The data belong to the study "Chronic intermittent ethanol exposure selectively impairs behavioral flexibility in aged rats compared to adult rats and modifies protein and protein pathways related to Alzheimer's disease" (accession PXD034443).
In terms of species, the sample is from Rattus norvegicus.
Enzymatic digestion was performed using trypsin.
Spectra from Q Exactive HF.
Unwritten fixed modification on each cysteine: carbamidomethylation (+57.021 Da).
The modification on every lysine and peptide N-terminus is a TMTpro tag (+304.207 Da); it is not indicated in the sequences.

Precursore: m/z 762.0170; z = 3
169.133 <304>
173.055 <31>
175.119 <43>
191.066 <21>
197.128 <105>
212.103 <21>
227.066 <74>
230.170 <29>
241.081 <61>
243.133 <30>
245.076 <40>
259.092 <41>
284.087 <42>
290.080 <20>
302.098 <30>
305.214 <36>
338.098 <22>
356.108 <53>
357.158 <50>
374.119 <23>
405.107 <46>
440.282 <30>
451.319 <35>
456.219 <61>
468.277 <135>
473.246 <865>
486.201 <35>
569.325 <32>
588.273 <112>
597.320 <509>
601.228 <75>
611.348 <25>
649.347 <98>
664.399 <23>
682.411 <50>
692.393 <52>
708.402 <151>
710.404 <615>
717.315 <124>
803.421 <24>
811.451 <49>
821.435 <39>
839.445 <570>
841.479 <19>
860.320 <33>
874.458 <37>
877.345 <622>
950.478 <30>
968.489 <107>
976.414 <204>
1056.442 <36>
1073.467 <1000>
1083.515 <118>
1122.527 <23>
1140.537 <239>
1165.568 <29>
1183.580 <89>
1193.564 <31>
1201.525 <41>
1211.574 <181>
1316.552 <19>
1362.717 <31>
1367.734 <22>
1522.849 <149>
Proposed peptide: YELEEDGAPVCEDPNSR (very high, 99%)
Theoretical neutral mass: 2283.0286 Da | Explained intensity: 91% | Protein: Nardilysin (Nrdc, P47245) | Position in protein: 1104-1120 | Protein's organism: Rattus norvegicus | Measured neutral mass: 2283.029 Da | Stretches of unproven order: P14-S16
Peaks accounted for: 175.119 (y1+ +R); 473.246 (y4+ +PNS); 588.273 (y5+ +D); 717.315 (y6+ +E); 877.345 (y7+ +C); 976.414 (y8+ +V); 1073.467 (y9+ +P); 1201.525 (y11+ +GA); 1316.552 (y12+ +D); 468.277 (b1+ +Y); 597.320 (b2+ +E); 710.404 (b3+ +L); 839.445 (b4+ +E); 968.489 (b5+ +E); 1083.515 (b6+ +D); 1140.537 (b7+ +G); 1211.574 (b8+ +A); 456.219 (y4-NH3+); 860.320 (y7-NH3+); 1056.442 (y9-NH3+); 692.393 (b3-H2O+); 821.435 (b4-H2O+); 950.478 (b5-H2O+); 1122.527 (b7-H2O+); 1193.564 (b8-H2O+); 440.282 (a1+); 569.325 (a2+); 682.411 (a3+); 811.451 (a4+); 1183.580 (a8+); 169.133 (int PV-CO); 173.055 (int DG); 197.128 (int PV); 212.103 (int PN); 227.066 (int ED-H2O); 241.081 (int EE-H2O); 243.133 (int EL); 245.076 (int ED); 259.092 (int EE); 284.087 (int EDG-H2O); 290.080 (int CE); 302.098 (int EDG); 356.108 (int EED-H2O); 357.158 (int PVC); 374.119 (int EED); 405.107 (int CED); 486.201 (int PVCE); 601.228 (int PVCED); 305.214 (tag ion)